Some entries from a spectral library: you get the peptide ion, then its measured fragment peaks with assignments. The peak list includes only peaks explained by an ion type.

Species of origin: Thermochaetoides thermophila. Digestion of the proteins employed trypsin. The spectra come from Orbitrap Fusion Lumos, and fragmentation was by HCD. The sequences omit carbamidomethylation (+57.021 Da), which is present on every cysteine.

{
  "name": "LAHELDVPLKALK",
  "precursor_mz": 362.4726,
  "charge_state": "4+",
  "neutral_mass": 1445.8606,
  "peak_list": [[185.128, 13, "b2+"], [242.186, 15, "y2-H2O+"], [260.197, 27, "y2+"], [313.223, 18, "y3-H2O+"], [322.187, 27, "b3+"], [331.234, 79, "y3+"], [335.236, 80, "y6++"], [338.146, 64, "AHE internal"], [339.239, 25, "PLK internal"], [410.276, 35, "PLKA internal"], [423.236, 9, "a4+"], [441.319, 12, "y4-H2O+"], [451.229, 35, "b4+"], [459.328, 45, "y4+"], [495.219, 45, "HELD internal"], [523.360, 28, "PLKAL internal"], [572.412, 41, "y5+"], [669.465, 100, "y6+"], [679.339, 38, "b6+"], [778.406, 9, "b7+"]]
}
Assignment confidence: very high